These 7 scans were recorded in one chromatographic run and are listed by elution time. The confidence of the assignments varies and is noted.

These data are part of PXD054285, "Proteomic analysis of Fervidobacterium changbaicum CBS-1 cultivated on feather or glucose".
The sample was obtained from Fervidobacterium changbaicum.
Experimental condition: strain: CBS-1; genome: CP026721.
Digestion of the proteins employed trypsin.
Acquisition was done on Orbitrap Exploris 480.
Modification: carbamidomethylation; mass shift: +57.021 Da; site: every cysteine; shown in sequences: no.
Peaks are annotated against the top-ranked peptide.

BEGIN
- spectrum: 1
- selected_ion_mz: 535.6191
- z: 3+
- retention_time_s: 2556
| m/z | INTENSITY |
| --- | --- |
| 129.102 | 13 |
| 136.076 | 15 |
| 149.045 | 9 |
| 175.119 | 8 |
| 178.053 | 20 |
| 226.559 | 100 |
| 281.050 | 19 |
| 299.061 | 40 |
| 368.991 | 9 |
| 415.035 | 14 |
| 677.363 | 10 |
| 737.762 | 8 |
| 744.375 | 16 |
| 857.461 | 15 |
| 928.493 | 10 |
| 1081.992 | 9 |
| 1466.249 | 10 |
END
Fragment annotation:
imm Y 136.076
y1+ 175.119
b6+ 677.363
y5+ 744.375
y6+ 857.461
y7+ 928.493
Possible sequences:
1. KANYSLALDYYKR, probability 90%

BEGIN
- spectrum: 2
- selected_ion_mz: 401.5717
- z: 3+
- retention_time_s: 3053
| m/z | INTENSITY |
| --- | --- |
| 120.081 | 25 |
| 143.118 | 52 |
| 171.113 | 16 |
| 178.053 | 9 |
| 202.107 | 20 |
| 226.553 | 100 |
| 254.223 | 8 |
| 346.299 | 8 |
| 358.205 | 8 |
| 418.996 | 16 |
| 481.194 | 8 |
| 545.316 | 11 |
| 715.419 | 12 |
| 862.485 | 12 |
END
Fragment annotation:
imm F 120.081
a2+ 143.118
b2+ 171.113
b6+ 545.316
b8+ 715.419
y8+ 862.485
Possible sequences:
1. GLAVFGLGNARK, probability 90%

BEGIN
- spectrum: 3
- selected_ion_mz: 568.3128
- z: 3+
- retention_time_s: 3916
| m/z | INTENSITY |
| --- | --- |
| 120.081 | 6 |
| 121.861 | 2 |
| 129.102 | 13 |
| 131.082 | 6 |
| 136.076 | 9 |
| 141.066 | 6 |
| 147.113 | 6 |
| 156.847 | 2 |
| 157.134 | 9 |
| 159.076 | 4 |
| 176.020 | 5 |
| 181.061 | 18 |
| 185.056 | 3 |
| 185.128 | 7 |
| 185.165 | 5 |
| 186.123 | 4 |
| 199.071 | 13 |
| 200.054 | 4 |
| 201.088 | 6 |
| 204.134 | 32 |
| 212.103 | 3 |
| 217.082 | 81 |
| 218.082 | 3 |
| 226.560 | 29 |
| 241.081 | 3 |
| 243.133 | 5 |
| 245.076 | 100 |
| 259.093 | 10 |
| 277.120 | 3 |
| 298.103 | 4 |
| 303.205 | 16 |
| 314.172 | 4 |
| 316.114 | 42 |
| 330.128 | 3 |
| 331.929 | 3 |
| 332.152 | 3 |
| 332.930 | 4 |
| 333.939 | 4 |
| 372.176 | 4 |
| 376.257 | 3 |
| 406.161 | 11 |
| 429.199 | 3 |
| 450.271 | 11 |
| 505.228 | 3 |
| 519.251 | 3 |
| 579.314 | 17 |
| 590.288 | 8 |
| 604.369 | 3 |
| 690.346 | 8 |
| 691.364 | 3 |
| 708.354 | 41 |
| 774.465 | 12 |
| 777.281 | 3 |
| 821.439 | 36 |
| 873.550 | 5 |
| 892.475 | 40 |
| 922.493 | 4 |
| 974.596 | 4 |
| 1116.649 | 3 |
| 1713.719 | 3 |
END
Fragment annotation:
y1-H2O+ 129.102
a2+ 131.082
b2-H2O+ 141.066
y1+ 147.113
b2+ 159.076
b3-H2O+ 212.103
y3+ 376.257
y5+ 604.369
y7+ 774.465
y8+ 873.550
y9+ 974.596
y11+ 1116.649
Possible sequences:
1. GTAEEVAATVGIDITKK, probability 90%
Looks chimeric with: DEALEEFVGK (2+, m/z 568.78): y2+ 204.134, b2+ 245.076, y3+ 303.205, b3+ 316.114, b4+ 429.199, y4+ 450.271, y5+ 579.314, y6+ 708.354, y7+ 821.439, y8+ 892.475

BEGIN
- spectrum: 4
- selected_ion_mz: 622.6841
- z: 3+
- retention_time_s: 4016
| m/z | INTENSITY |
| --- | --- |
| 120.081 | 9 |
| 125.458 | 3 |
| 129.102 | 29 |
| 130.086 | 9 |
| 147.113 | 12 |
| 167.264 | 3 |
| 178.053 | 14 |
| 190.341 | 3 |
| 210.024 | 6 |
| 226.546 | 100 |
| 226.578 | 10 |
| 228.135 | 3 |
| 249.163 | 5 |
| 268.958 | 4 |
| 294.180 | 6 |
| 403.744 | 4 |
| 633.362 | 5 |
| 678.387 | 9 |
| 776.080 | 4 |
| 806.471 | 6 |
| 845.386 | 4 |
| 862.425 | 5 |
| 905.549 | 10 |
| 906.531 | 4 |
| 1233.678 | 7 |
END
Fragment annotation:
imm F 120.081
y1-H2O+ 129.102
y1-NH3+ 130.086
y1+ 147.113
y2+ 294.180
y7++ 403.744
b5+ 633.362
y6+ 678.387
y7+ 806.471
b7+ 862.425
y8+ 905.549
y11+ 1233.678
Possible sequences:
1. KDYIINDVVKGEVVFK, probability 90%

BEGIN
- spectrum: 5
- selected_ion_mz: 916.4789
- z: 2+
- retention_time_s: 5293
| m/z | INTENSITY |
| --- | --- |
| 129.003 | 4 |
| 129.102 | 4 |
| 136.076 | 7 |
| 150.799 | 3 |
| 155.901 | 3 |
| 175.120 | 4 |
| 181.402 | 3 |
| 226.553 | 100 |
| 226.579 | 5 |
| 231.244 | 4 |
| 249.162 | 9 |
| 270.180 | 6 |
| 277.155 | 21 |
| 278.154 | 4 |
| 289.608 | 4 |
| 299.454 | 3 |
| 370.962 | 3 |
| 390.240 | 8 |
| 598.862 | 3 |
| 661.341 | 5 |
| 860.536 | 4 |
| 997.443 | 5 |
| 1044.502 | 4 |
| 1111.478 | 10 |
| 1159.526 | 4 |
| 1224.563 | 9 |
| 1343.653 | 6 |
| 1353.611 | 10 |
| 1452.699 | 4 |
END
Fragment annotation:
y1-H2O+ 129.102
imm Y 136.076
a2+ 249.162
b2+ 277.155
b3+ 390.240
y9+ 1044.502
y10+ 1159.526
y12+ 1343.653
Possible sequences:
1. IYLVALDGYYGQELSK, probability 90%

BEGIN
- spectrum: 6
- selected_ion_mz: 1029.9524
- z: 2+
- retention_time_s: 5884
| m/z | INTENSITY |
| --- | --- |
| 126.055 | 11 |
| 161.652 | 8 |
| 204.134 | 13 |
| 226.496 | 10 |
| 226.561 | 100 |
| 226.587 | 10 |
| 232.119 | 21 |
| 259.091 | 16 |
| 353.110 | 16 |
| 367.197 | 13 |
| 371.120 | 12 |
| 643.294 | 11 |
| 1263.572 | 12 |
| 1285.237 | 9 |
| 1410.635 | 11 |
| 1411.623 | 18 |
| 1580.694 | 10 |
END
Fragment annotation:
y2+ 204.134
y3+ 367.197
b4-H2O+ 371.120
y10+ 1263.572
y11+ 1410.635
Possible sequences:
1. EDGSLFFDENYVFEYGK, probability 90%

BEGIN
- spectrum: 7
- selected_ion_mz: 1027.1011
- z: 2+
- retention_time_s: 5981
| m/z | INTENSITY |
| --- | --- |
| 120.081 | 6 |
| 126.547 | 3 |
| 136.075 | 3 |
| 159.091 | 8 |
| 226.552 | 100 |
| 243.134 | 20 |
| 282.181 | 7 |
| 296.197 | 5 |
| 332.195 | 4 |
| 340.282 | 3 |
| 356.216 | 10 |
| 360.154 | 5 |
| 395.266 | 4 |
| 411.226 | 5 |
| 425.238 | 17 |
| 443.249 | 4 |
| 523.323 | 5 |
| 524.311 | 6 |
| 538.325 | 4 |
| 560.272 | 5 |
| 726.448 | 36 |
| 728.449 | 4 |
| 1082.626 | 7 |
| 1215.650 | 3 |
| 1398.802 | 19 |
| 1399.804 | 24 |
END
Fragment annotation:
imm F 120.081
b2+ 243.134
internal IPA 282.181
y3+ 332.195
b3+ 356.216
internal PFD 360.154
internal LIPA 395.266
internal PALLQ 523.323
b5-H2O+ 524.311
internal PFDSL 560.272
y7+ 726.448
y13+ 1398.802
y13+ iso1 1399.804
Possible sequences:
1. LEIVSLPFDSLIPALLQGK, probability 80%
2. LEISVLPFDSLIPALLQGK, probability 10%